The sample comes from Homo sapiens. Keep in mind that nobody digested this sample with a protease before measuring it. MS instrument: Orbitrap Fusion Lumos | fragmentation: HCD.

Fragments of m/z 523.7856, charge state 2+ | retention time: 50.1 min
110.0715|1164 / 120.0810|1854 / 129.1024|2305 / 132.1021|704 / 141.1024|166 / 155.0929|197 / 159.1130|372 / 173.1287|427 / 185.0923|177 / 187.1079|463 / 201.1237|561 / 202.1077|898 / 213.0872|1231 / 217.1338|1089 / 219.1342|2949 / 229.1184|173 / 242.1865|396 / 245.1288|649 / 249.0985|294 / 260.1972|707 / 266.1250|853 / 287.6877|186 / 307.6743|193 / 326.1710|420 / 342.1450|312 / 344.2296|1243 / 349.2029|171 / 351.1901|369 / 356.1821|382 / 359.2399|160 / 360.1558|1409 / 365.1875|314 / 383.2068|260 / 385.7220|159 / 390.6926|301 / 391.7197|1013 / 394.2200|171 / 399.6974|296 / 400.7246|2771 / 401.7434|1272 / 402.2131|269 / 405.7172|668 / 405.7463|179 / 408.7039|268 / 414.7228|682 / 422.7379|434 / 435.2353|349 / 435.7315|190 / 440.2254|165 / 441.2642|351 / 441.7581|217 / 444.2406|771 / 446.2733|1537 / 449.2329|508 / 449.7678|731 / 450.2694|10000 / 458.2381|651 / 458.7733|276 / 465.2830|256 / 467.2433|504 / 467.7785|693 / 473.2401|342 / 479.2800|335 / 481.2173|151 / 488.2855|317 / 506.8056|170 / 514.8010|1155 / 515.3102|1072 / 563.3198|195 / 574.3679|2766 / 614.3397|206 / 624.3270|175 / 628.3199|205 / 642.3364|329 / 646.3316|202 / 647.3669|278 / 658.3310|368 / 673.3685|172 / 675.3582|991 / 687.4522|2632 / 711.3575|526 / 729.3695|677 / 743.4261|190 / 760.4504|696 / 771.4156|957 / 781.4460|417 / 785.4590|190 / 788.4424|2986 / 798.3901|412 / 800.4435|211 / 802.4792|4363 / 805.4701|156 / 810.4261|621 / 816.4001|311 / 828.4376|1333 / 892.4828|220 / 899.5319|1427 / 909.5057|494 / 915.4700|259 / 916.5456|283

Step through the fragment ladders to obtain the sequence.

Precursor m/z = 523.7856, charge = 2+, neutral mass = 1045.557 Da.

y series, reading in from the C-terminus, initial value water plus a proton (19.018):
y1 132.1021: +113.0843 = L/I
y2 219.1342: +87.0321 = S
y(n) 781.4460: +562.3118 = an unassigned stretch
y(n) 909.5057: +128.0597 = Q
MH+ minus the last y ion: 137.06 = H

Stepping through the b ions from the N-terminus, beginning from a proton (1.007):
b2 266.1250: +265.1177 = maybe H + Q; order not shown
b3 394.2200: +128.0950 = K
b5 642.3364: +248.1164 = maybe F + T; order not shown
b6 729.3695: +87.0331 = S
b7 828.4376: +99.0681 = V
b8 915.4700: +87.0324 = S
Subtracting water and the last b ion from MH+: 113.08 = L/I

Partial sequence: HQK{248.1164}SVSL. Any L could be I.

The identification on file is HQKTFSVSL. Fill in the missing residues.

248.1164: TF, 248.116 by calculation
Peptide mass: 1045.556 Da (calculated).

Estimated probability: 99%
Labelled peaks: y2 219.1342, immonium F 120.0810, b7 828.4376, immonium H 110.0715, b2 266.1250, y1 132.1021, b7²⁺ 414.7228, b6 729.3695, b7-H2O²⁺ 405.7172, b8²⁺ 458.2381, b7-H2O 810.4261, y2-H2O 201.1237, b6-H2O 711.3575, b8-H2O²⁺ 449.2329, y8 909.5057, y7 781.4460, b6-H2O²⁺ 356.1821, b5 642.3364, b6²⁺ 365.1875, b2-NH3 249.0985, b8 915.4700, y8-NH3 892.4828, a7 800.4435, a5 614.3397, b5-H2O 624.3270, b3 394.2200